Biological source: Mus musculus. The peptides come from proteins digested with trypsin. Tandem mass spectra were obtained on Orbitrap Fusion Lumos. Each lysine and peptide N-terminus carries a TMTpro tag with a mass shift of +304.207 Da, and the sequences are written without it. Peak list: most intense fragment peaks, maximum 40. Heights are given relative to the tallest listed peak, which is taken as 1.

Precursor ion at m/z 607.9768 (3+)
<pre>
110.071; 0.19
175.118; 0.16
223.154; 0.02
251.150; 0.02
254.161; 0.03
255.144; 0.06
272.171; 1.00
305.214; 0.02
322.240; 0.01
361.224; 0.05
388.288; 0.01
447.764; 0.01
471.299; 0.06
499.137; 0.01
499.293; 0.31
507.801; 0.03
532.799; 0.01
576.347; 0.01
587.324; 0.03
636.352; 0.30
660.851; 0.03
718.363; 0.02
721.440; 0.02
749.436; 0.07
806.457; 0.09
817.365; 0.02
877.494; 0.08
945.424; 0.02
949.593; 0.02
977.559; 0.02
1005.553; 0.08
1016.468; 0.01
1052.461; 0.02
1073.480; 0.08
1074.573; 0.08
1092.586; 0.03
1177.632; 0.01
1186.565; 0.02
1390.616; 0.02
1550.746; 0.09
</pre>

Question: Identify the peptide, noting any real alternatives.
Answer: GHHIGAQSVEDDPR
Confidence: 99%

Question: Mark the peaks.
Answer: 110.071: H immonium, 175.118: y1, 223.154: internal HI-CO, 251.150: internal HI, 254.161: y2-H2O, 255.144: y2-NH3, 272.171: y2, 305.214: tag ion, 471.299: a2, 499.293: b2, 587.324: b9-H2O^2, 636.352: b3, 660.851: b10^2, 718.363: b11^2, 721.440: a4, 749.436: b4, 806.457: b5, 817.365: y7, 877.494: b6, 945.424: y8, 977.559: a7, 1005.553: b7, 1016.468: y9, 1073.480: y10, 1074.573: b8-H2O, 1092.586: b8, 1186.565: y11, 1550.746: b12

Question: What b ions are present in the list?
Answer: b2, b3, b4, b5, b6, b7, b8, b10, b11 and b12.

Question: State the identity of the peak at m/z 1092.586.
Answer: m/z 1092.586 is assigned as b8, that is, the first 8 residues (GHHIGAQS), charge 1+.

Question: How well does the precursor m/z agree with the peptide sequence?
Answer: Referenced to the computed m/z of 607.9769, the error is -0.2 ppm.